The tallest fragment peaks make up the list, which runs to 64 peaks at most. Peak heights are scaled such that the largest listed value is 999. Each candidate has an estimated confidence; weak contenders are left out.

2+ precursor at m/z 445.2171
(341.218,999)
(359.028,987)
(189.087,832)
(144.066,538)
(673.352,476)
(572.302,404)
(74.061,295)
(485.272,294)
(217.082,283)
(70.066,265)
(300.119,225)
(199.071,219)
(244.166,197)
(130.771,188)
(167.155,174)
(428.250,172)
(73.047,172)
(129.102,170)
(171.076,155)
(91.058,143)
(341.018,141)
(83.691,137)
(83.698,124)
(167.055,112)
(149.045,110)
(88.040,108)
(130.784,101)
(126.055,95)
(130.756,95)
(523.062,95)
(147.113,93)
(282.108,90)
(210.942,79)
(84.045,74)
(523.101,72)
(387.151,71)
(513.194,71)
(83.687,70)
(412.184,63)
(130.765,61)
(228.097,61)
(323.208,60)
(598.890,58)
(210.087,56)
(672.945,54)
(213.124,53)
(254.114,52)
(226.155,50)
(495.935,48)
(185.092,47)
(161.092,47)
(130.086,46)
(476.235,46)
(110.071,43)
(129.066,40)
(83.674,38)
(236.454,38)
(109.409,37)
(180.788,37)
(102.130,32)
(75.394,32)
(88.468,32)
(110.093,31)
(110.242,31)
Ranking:
1) DTTSGSPPK, probability 0.99
Modified residues: none | Formula: C36H60N10O16 | Intensity explained: 52% | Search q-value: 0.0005 | Protein: Apoptosis inhibitor 5 (API5, Q9BZZ5) | Protein positions: 459-467 | Precursor neutral mass: 888.420 Da
Marked peaks: 70.066 (P immonium), 74.061 (T immonium), 88.040 (a(1)), 129.102 (y(1)-H2O), 130.086 (y(1)-NH3), 147.113 (y(1)), 185.092 (int SP), 189.087 (a(2)), 199.071 (b(2)-H2O), 217.082 (b(2)), 226.155 (y(2)-H2O), 244.166 (y(2)), 300.119 (b(3)-H2O), 323.208 (y(3)-H2O), 341.218 (y(3)), 387.151 (b(4)-H2O), 428.250 (y(4)), 485.272 (y(5)), 572.302 (y(6)), 673.352 (y(7))

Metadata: organism=Homo sapiens. Sample details: material: leukemic blasts; clinical group: acute myeloid leukemia; extract: MHC class I peptides. No protease was added before measurement. The data come from Q Exactive HF.